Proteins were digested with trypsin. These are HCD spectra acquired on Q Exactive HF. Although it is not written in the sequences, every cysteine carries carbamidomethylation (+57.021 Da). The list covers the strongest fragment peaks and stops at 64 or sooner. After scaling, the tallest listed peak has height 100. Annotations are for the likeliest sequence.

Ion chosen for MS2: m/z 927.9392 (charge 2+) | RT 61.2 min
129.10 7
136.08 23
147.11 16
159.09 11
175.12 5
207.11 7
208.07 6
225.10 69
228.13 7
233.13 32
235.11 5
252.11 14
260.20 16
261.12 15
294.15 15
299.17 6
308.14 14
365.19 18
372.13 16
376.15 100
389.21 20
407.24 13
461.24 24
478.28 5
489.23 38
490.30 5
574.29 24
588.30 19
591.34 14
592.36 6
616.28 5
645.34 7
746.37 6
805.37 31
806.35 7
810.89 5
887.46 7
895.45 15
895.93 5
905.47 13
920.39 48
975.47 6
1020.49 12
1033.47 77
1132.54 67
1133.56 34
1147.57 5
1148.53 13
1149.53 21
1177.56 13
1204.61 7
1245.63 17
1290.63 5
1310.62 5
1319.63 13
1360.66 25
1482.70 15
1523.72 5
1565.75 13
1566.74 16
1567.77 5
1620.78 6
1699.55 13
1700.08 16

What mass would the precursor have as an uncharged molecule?
Computed: 1853.864 Da. Method: (m/z − 1.00728) × 2.

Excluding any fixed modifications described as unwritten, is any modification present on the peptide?
No, there is none to report.

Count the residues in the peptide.
It has 17 residues.

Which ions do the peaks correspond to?
147.11 = y1+, 389.21 = y4+, 574.29 = y6+, 645.34 = y7+, 805.37 = y8+, 920.39 = y9+, 1033.47 = y10+, 1132.54 = y11+, 1245.63 = y12+, 1360.66 = y13+, 1523.72 = y14+, 1620.78 = y15+, 810.89 = y15++, 235.11 = b2+, 129.10 = y1-H2O+, 207.11 = a2+, 376.15 = internal PYD, 489.23 = internal PYDI, 588.30 = internal PYDIV, 136.08 = Imm-Y

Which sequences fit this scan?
{"YAPYDIVLDCAGQGGQK": "confident, 99%"}

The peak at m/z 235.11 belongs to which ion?
At m/z 235.11: b2+, corresponding to the first 2 residues (YA), charge 1+.

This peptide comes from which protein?
NAD(P)H oxidoreductase RTN4IP1, mitochondrial (Rtn4ip1, Q8IPZ3), residues 281 to 297.